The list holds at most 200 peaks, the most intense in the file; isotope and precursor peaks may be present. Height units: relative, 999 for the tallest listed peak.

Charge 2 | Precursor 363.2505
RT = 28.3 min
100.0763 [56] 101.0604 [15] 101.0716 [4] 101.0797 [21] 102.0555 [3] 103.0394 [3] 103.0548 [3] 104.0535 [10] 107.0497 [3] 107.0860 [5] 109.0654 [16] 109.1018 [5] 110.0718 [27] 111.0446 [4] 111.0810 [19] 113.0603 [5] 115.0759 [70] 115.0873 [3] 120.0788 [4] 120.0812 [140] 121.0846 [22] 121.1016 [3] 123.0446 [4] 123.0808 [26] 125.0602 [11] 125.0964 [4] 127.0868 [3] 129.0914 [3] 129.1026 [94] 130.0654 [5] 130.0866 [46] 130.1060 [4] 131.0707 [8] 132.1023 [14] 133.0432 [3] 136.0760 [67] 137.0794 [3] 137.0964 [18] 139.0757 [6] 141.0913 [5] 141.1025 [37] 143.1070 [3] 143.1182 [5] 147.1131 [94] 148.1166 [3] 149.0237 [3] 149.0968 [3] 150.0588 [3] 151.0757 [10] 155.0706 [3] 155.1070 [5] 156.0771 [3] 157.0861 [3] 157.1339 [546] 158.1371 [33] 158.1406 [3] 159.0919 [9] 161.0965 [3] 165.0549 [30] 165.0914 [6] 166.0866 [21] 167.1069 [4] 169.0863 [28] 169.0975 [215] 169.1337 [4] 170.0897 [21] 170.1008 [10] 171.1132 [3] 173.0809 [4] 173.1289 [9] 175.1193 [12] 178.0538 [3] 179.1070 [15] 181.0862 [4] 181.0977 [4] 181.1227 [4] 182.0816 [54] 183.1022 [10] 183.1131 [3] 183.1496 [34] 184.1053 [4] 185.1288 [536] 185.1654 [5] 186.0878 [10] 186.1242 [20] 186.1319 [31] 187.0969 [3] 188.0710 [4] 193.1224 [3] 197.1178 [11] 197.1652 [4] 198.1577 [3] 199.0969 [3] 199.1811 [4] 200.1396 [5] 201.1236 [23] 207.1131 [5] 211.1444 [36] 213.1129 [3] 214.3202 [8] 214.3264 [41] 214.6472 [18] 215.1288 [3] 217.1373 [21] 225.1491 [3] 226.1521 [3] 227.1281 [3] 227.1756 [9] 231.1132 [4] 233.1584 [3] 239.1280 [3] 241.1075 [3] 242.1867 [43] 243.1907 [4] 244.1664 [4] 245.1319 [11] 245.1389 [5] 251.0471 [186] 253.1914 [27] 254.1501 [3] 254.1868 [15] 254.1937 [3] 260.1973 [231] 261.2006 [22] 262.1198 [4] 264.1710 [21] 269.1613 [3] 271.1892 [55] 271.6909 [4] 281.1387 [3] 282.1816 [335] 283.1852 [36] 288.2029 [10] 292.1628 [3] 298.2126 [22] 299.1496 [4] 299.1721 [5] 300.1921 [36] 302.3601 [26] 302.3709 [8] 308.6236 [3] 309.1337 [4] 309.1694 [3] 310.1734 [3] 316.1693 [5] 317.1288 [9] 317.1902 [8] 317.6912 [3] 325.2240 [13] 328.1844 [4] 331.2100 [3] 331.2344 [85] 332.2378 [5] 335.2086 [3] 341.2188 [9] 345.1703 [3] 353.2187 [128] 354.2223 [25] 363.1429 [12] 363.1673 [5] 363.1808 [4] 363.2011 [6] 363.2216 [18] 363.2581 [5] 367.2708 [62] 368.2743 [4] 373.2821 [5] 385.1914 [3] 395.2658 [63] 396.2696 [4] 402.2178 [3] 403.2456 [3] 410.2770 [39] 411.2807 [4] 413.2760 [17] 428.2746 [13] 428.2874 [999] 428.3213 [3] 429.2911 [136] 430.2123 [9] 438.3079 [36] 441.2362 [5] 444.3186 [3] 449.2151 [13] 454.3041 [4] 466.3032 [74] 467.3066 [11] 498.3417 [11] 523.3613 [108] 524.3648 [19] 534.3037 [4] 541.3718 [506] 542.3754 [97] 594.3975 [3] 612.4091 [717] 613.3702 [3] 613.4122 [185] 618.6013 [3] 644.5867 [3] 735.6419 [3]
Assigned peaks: y1-H2O = 129.1026, y1-NH3 = 130.0866, y1-H2O iso1 = 130.1060, AP-CO internal = 141.1025, y1 = 147.1131, y1 iso1 = 148.1166, a2 = 157.1339, a2 iso1 = 158.1371, AP internal = 169.0975, AP internal iso1 = 170.1008, b2 = 185.1288, IL-CO internal = 199.1811, IL internal = 227.1756, y2-H2O = 242.1867, y2-H2O iso1 = 243.1907, a3 = 254.1868, y2 = 260.1973, y2 iso1 = 261.2006, b3-H2O = 264.1710, y5 2+ = 271.1892, y5 2+ iso1 = 271.6909, b3 = 282.1816, b3 iso1 = 283.1852, AIL internal = 298.2126, a4 = 325.2240, b4-H2O = 335.2086, b4 = 353.2187, b4 iso1 = 354.2223, y3 = 373.2821, PAIL internal = 395.2658, PAIL internal iso1 = 396.2696, a5 = 438.3079, y4 = 444.3186, b5 = 466.3032, b5 iso1 = 467.3066, y5 = 541.3718, y5 iso1 = 542.3754, y6 = 612.4091, y6 iso1 = 613.4122
Putative IDs:
* IAPAILK (99%)
Modified residues: none | Chemical formula: C35H64N8O8 | Monoisotopic mass: 724.4847 Da | Error: +2.4 ppm | Intensity explained: 57% | Cleavages seen: 6 of 6 | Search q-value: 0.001 | Stretches of unproven order: none

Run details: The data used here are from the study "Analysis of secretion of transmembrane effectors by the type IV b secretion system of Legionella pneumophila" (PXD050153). Source organism: Legionella pneumophila. Peptides were generated by digestion with trypsin. Acquired on Q Exactive with HCD.